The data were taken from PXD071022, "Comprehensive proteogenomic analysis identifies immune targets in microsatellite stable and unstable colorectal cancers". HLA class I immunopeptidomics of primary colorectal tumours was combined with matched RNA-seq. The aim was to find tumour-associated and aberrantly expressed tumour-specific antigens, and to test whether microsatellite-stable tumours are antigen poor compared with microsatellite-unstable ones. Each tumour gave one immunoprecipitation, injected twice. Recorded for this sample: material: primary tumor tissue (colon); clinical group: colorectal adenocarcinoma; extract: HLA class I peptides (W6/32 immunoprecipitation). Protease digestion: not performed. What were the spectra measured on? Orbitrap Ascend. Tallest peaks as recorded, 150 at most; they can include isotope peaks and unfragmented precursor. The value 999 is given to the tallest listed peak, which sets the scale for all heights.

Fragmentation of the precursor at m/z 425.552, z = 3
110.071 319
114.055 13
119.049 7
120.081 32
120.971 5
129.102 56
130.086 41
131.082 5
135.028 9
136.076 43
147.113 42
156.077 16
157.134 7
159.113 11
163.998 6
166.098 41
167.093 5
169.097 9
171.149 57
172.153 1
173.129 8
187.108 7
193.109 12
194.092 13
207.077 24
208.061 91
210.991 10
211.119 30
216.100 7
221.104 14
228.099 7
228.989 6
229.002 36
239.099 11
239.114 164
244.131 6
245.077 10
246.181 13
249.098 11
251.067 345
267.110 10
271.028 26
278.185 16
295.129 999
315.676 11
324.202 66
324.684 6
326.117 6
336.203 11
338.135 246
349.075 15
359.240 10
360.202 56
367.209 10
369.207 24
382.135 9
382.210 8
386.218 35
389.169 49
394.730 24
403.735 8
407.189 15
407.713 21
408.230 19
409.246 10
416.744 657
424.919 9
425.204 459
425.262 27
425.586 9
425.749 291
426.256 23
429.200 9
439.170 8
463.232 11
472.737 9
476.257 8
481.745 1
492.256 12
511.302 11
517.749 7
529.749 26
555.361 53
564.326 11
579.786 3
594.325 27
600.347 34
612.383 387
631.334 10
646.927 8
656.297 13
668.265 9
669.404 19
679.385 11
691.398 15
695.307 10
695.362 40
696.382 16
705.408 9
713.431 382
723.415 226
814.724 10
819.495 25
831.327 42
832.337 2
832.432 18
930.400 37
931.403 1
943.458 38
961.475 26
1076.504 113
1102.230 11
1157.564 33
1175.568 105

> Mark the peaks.
110.07 → H immonium
129.10 → y1-H2O
130.09 → y1-NH3
136.08 → Y immonium
147.11 → y1
171.15 → a2
172.15 → a2 isotope
246.18 → y2
407.71 → y7-H2O^2+
409.25 → y3
529.75 → y9-H2O^2+
594.33 → y5
832.43 → y7
943.46 → y8-H2O
961.48 → y8
1076.50 → y9
1157.56 → y10-H2O
1175.57 → y10

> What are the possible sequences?
VVDEHTGQYVK - 0.99

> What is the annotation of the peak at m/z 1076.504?
What appears at m/z 1076.504 is y9, namely the last 9 residues (DEHTGQYVK), charge 1+.

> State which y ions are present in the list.
y1, y2, y3, y5, y7, y8, y9 and y10.

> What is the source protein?
Jouberin (AHI1, Q8N157), residues 370 to 380.